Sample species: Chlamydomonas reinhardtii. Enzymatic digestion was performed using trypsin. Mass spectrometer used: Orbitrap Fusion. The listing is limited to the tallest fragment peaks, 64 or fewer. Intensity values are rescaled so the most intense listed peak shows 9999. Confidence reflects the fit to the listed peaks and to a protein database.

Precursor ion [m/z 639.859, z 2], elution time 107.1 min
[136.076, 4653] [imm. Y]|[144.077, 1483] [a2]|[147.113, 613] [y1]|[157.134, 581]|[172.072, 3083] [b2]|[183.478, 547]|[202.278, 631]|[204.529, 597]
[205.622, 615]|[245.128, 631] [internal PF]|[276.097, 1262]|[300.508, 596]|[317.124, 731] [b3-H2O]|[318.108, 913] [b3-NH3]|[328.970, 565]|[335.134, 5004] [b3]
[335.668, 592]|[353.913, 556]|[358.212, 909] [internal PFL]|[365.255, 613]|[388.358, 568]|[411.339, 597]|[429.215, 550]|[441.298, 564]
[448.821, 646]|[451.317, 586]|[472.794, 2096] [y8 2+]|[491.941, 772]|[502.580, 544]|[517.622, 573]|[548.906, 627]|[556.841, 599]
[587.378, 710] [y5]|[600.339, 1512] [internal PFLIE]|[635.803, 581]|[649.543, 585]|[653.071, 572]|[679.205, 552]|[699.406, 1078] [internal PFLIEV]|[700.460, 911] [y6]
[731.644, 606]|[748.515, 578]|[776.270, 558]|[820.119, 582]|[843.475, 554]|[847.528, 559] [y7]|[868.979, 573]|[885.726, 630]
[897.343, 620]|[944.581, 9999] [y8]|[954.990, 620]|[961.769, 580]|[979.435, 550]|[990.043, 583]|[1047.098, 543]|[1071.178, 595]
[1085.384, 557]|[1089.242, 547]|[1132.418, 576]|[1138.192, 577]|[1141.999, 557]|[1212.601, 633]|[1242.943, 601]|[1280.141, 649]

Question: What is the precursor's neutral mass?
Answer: The expression (m/z − 1.00728) × 2 evaluates to 1277.703 Da.

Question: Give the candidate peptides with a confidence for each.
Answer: NGYPFLIEVVK (99%)

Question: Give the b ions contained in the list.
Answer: b2 and b3.